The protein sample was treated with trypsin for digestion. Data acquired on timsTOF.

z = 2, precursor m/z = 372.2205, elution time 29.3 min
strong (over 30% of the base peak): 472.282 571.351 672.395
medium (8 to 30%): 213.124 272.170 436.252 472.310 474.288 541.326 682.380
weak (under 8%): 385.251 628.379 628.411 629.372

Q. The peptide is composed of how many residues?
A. It contains 7 residues.

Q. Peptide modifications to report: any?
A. None.

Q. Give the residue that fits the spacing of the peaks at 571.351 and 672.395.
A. Delta = 101.044; match: threonine (T) (residue mass 101.048).

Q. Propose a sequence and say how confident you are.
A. ATVLSPR (99%)

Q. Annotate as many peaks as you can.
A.
y2: 272.17
b4: 385.25
b5: 472.28
y5: 571.35
y6: 672.40

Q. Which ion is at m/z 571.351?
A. The annotation at m/z 571.351 is y5, which stands for the last 5 residues (VLSPR), charge 1+.

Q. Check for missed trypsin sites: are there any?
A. Missed sites: 0.

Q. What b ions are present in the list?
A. b4 and b5.

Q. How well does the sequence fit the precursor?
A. From the calculated m/z, 372.2241, an error of -9.8 ppm follows.